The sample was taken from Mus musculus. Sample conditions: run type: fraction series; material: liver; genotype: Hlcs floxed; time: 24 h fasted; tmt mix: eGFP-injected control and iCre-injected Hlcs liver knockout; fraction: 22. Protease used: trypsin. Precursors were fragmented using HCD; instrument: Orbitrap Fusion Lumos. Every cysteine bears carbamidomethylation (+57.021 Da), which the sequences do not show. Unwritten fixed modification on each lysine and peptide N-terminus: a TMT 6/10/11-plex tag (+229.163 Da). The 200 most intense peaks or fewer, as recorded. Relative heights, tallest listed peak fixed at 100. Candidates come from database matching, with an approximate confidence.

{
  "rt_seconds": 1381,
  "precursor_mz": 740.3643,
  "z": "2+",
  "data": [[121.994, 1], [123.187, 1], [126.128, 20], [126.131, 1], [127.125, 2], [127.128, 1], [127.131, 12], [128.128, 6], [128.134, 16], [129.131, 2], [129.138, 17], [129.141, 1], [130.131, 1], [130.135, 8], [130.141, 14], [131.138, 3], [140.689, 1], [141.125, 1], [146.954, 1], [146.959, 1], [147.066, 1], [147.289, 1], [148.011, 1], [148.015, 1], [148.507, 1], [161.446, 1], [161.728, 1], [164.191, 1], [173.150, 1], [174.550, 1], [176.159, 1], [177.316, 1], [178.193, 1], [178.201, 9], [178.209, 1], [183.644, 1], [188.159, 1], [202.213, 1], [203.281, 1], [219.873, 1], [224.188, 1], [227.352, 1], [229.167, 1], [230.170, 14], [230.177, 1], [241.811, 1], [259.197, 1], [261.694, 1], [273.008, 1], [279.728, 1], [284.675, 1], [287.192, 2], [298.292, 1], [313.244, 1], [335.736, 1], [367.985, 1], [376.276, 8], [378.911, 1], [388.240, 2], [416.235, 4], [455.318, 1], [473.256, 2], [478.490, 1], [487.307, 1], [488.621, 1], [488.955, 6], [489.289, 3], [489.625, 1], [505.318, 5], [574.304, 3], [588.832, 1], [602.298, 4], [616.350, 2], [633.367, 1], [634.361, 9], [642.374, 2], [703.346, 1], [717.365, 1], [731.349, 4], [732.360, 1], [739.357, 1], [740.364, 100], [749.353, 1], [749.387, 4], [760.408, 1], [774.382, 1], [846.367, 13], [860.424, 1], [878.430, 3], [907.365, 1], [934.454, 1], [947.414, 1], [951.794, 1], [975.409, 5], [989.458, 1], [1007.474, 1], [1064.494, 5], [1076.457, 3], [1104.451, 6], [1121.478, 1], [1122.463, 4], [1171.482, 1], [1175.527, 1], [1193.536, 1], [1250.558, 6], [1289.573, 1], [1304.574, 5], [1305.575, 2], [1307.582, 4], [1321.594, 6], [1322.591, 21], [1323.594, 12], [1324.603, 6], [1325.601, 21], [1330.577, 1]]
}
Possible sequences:
1) GEGEEDEEK | near certain, 99%
Calculated mass: 1478.7142 Da | Error: -0.1 ppm | Matched intensity: 68% | Bonds covered: 8 of 8 | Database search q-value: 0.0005 | Species: Mus musculus | Order not shown by the fragments: none
Fragment ions: {"376.276": "y1+", "505.318": "y2+", "634.361": "y3+", "749.387": "y4+", "878.430": "y5+", "1007.474": "y6+", "1064.494": "y7+", "1193.536": "y8+", "287.192": "b1+", "416.235": "b2+", "473.256": "b3+", "602.298": "b4+", "846.367": "b6+", "975.409": "b7+", "1104.451": "b8+", "487.307": "y2-H2O+", "616.350": "y3-H2O+", "860.424": "y5-H2O+", "989.458": "y6-H2O+", "1175.527": "y8-H2O+", "259.197": "a1+", "388.240": "a2+", "574.304": "a4+", "947.414": "a7+", "1076.457": "a8+", "740.364": "prec++", "230.170": "intact tag", "126.128": "tag reporter", "126.131": "tag reporter", "127.125": "tag reporter", "127.128": "tag reporter", "127.131": "tag reporter", "128.128": "tag reporter", "128.134": "tag reporter", "129.131": "tag reporter", "129.138": "tag reporter", "129.141": "tag reporter", "130.131": "tag reporter", "130.135": "tag reporter", "130.141": "tag reporter", "131.138": "tag reporter"}